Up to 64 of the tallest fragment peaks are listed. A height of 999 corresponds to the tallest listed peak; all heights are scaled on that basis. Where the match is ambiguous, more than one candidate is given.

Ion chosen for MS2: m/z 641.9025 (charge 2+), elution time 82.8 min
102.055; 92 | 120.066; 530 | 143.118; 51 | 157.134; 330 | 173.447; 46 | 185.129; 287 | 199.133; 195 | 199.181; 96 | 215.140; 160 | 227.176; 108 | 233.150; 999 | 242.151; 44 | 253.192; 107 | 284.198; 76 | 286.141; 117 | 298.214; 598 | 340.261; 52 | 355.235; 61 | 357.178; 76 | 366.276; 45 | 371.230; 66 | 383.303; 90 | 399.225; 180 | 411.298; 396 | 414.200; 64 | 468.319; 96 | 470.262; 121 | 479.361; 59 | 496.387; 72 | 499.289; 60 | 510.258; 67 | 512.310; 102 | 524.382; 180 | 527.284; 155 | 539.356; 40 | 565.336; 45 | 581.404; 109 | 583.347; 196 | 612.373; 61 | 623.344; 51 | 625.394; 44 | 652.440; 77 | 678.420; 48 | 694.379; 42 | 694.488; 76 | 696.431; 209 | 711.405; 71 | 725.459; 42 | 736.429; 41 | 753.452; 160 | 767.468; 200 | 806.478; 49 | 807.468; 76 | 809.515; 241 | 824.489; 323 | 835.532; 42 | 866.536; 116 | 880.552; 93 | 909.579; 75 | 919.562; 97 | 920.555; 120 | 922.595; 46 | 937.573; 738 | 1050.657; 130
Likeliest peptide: ALLLLQDLGILT, confident, 99%
Calculated mass: 1281.7908 Da
Precursor mass error: -0.3 ppm
Intensity explained: 67%
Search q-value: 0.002
Observed mass: 1281.790 Da
Residues the ladder does not order: A1-L2
Explained peaks:
| m/z | ion |
|---|---|
| 120.07 | y1 +T |
| 233.15 | y2 +L |
| 185.13 | b2 +AL |
| 298.21 | b3 +L |
| 411.30 | b4 +L |
| 524.38 | b5 +L |
| 652.44 | b6 +Q |
| 767.47 | b7 +D |
| 880.55 | b8 +L |
| 937.57 | b9 +G |
| 1050.66 | b10 +I |
| 102.06 | y1-H2O |
| 215.14 | y2-H2O |
| 919.56 | b9-H2O |
| 920.56 | b9-NH3 |
| 157.13 | a2 |
| 383.30 | a4 |
| 496.39 | a5 |
| 909.58 | a9 |
| 199.18 | int LL-CO |
| 227.18 | int LL |
| 242.15 | int LQ |
| 284.20 | int LGI |
| 286.14 | int DLG |
| 340.26 | int LLL |
| 355.24 | int LLQ |
| 357.18 | int LQD |
| 399.23 | int DLGI |
| 414.20 | int QDLG |
| 468.32 | int LLLQ |
| 470.26 | int LLQD |

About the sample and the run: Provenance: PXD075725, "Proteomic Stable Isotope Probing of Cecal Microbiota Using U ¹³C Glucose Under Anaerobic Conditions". Conditions of this sample: organism: mouse cecal microbiota; treatment: 100% U-13C glucose labelling; medium: deoxygenated M9 medium with 0.3 g/L sodium thioglycolate; setting: anaerobic incubation. The proteins had been digested by trypsin. Instrument: Orbitrap Fusion Lumos (fragmentation by HCD).